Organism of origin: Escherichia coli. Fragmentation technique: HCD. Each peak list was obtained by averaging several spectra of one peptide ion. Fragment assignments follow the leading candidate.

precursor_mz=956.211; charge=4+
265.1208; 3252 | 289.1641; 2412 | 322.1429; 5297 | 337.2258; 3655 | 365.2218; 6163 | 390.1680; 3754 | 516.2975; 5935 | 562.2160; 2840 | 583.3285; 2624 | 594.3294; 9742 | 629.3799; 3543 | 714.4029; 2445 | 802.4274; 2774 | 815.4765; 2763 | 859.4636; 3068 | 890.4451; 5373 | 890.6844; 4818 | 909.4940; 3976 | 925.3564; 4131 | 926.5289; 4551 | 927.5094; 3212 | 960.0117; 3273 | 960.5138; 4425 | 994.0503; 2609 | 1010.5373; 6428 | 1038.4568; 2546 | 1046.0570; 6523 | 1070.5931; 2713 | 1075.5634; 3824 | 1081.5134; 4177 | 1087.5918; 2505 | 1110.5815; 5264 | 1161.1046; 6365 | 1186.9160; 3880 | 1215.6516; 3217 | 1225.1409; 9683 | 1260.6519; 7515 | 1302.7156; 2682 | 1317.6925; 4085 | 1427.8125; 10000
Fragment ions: y22++ (1225.1409); y23++ (1260.6519); y18++ (1046.0570); y17++ (1010.5373); y20++ (1161.1046); y19++ (1110.5815); y16++ isotope (960.5138); y15++ (909.4940); y9 (1075.5634); int(PYE) (390.1680); y16++ (960.0117); b2 (265.1208); int(PYEGD) (562.2160); y13++ (802.4274); y7 (815.4765); y11 (1302.7156); y2 (289.1641)
Best candidate: YTPYEGDESFLAGATEATTTLWDKVMEGVKLENR, good, 90%
Mods: none
Calculated monoisotopic mass: 3820.8142 Da
Source protein: Formate acetyltransferase 1 (pflB, P09373)
Taxon: Escherichia coli